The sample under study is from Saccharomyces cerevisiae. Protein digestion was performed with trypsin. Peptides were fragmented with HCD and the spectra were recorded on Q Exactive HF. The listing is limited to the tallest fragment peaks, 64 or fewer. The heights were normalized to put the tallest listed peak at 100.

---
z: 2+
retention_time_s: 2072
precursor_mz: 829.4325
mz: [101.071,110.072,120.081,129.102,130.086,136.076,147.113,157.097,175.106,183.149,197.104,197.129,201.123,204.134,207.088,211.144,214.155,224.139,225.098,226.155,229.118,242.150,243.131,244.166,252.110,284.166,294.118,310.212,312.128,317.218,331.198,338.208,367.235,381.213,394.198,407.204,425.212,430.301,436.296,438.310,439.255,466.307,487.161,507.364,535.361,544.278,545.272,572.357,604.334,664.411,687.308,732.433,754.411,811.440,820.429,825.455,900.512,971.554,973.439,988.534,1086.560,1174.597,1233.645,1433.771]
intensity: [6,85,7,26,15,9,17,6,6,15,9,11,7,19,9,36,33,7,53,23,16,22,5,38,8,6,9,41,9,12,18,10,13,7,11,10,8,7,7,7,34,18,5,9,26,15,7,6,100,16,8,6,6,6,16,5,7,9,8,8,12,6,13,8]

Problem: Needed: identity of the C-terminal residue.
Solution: It is lysine (K).

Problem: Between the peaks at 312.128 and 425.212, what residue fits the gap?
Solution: The step is 113.084; leucine or isoleucine (L/I) has residue mass 113.084 and matches it.

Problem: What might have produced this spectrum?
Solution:
- HSSIFDASAGIQLSPK - 99%

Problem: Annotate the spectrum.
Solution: y1 (147.113), y2 (244.166), y3 (331.198), y9 (900.512), y10 (971.554), y12 (1233.645), y14 (1433.771), b2 (225.098), b3 (312.128), b4 (425.212), b6 (687.308), b10 (973.439), y1-H2O (129.102), y1-NH3 (130.086), y2-H2O (226.155), b2-H2O (207.088), b3-H2O (294.118), b4-H2O (407.204), a2 (197.104), precursor-H2O^2 (820.429), int AGI (242.150), immonium Q (101.071), immonium H (110.072), immonium F (120.081)

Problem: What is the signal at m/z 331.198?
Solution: mz=331.198; ion=y3; description=the last 3 residues (SPK), charge 1+

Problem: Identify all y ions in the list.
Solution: y1, y2, y3, y9, y10, y12 and y14.

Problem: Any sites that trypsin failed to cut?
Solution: No, none.

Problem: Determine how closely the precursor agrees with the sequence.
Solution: Calculated m/z: 829.4308; error: +2.0 ppm.